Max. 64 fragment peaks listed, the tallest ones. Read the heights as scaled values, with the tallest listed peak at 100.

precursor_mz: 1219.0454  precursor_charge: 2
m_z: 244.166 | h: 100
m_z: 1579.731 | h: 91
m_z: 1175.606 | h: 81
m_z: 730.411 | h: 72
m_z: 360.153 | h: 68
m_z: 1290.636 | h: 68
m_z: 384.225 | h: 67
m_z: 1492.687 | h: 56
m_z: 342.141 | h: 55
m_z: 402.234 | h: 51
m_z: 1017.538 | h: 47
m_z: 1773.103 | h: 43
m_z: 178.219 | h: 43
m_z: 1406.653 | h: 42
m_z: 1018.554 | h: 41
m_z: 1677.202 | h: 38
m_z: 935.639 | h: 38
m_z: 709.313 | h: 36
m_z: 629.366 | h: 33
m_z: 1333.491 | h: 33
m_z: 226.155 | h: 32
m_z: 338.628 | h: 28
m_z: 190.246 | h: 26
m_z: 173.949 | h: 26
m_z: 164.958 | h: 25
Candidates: {"SGNTFTSYSSDN(+0.98)GTTWTQVGTPK": 0.90}
Calculated monoisotopic mass: 2436.0717 Da
Precursor error: +1.9 ppm
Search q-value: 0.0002
Source protein: Candidate beta-1,3-glucanase Glycoside hydrolase family 16 (Fjoh_4177, A5FC91)
Stretches of unproven order: S1-T4, F5-Y8, S10-D11, G13-T14, T15-W16, Q18-V19, G20-T21, P22-K23
What each peak is:
y2: 244.166
y15: 1579.731
y11: 1175.606
y7: 730.411
b4: 360.153
y12: 1290.636
y4-18: 384.225
y14: 1492.687
b4-18: 342.141
y4: 402.234
y9: 1017.538
y6: 629.366
y2-18: 226.155

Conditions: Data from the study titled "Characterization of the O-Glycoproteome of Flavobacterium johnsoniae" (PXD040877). The origin of the sample is Flavobacterium johnsoniae UW101. Experimental condition: strain: UW101; extract: SDS-PAGE gel bands, trypsin digest. Digestion was done with trypsin. Data acquired on Orbitrap Fusion Lumos.